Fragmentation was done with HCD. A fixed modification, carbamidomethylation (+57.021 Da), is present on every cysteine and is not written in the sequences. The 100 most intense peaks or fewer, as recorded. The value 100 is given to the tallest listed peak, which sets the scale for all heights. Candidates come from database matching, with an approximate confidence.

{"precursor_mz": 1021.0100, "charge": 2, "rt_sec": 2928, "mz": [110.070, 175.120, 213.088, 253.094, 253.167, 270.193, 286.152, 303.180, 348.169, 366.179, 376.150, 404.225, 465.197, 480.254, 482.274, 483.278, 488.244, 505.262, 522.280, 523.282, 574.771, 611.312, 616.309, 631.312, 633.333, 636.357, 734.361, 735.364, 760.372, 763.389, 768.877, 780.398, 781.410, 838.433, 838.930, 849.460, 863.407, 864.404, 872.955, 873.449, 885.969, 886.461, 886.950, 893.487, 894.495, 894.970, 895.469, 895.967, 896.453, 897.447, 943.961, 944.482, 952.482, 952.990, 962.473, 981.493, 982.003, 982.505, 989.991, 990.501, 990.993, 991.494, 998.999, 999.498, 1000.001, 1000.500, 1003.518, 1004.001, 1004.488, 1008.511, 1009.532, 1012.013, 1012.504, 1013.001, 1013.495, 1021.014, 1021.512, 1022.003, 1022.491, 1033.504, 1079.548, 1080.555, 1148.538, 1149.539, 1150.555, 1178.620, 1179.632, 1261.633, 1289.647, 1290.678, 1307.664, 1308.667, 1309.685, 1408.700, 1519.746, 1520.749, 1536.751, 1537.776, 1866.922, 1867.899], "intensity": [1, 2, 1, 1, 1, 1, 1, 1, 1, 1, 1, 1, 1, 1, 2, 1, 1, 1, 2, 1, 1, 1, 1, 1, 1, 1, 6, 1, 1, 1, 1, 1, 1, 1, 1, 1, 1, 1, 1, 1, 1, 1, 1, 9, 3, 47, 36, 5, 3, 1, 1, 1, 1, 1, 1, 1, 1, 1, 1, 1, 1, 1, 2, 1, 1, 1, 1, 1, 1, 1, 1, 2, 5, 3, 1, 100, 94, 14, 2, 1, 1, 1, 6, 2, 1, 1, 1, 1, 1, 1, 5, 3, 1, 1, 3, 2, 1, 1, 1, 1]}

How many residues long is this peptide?
It contains 17 residues.

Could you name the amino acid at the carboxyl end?
That is arginine (R).

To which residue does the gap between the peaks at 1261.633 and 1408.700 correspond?
Measured gap 147.067 versus residue mass 147.068: a match to phenylalanine (F).

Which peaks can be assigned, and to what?
mz,ion
1021.014,p++
1021.512,p++ iso1
894.970,y15++
895.469,y15++ iso1
893.487,y7
734.361,b6
1148.538,b10
1012.504,p-NH3++
895.967,y15++ iso2
1307.664,y11
1519.746,y13
1013.001,p-NH3++ iso1
894.495,y7 iso1
1308.667,y11 iso1
482.274,DLRP internal
1149.539,b10 iso1
1012.013,p-H2O++
522.280,b4
1520.749,y13 iso1
175.120,y1
735.364,b6 iso1
253.094,b2
886.461,y15-NH3++
1178.620,y10
110.070,imm H
863.407,b7
1079.548,y9
1013.495,p-NH3++ iso2
574.771,b10++
885.969,y15-H2O++
270.193,LR internal
952.482,y16++
838.433,y14++
1008.511,y8
952.990,y16++ iso1
838.930,y14++ iso1
780.398,y6
348.169,b3-H2O
1179.632,y10 iso1
1289.647,y11-H2O
286.152,y2-NH3
213.088,PD internal
404.225,y3
1408.700,b12
1033.504,b9
943.961,y16-NH3++
633.333,y5
366.179,b3
1261.633,b11
760.372,y13++
303.180,y2
1536.751,b13
631.312,b11++
483.278,DLRP internal iso1
1080.555,y9 iso1
523.282,b4 iso1
864.404,b7 iso1
962.473,b8
488.244,y4-NH3
616.309,y5-NH3
768.877,b13++

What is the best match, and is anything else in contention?
HDLRPDEVADLFQTTQR - very high, 99%

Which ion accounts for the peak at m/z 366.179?
The ion b3 accounts for m/z 366.179: the first 3 residues (HDL), charge 1+.

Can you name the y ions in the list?
y1, y2, y3, y5, y6, y7, y8, y9, y10, y11, y13, y14, y15 and y16.

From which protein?
Bis(5'-adenosyl)-triphosphatase (FHIT, P49789), residues 48 to 64.

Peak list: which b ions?
b2, b3, b4, b6, b7, b8, b9, b10, b11, b12 and b13.